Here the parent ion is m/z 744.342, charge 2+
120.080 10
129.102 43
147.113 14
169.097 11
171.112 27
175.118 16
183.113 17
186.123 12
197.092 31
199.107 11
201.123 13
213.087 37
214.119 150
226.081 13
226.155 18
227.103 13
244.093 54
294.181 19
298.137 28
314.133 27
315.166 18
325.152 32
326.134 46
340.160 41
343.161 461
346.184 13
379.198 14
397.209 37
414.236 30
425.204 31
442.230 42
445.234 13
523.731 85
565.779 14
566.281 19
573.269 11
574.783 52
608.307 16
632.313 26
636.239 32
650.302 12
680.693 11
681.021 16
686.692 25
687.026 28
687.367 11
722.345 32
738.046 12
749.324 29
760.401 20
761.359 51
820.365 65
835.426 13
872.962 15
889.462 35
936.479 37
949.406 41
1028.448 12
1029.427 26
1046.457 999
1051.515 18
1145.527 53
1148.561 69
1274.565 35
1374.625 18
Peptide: VNEVPEALC[Carbamidomethyl]EN[Deamidated]GR
Conf.: 0.40
Measured neutral mass: 1486.669 Da
Annotated peaks: 175.118 (y1) | 636.239 (y5) | 749.324 (y6) | 820.365 (y7) | 949.406 (y8) | 1046.457 (y9) | 523.731 (y9++) | 1145.527 (y10) | 573.269 (y10++) | 1274.565 (y11) | 214.119 (b2) | 343.161 (b3) | 442.230 (b4) | 1028.448 (y9-H2O) | 1029.427 (y9-NH3) | 197.092 (b2-NH3) | 325.152 (b3-H2O) | 326.134 (b3-NH3) | 425.204 (b4-NH3) | 835.426 (b8-NH3) | 186.123 (a2) | 315.166 (a3) | 414.236 (a4) | 199.107 (int(PE-CO)) | 226.081 (int(NE-H2O)) | 227.103 (int(PE)) | 244.093 (int(NE)) | 298.137 (int(PEA)) | 397.209 (int(VPEA))

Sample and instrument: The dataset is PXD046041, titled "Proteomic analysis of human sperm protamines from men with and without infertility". The origin of the sample is Homo sapiens. Experimental condition: material: sperm; extract: acid-extracted protamines, gel bands of protamine 1 and 2. The proteins underwent trypsin digestion. Instrument of acquisition: Orbitrap Fusion Lumos.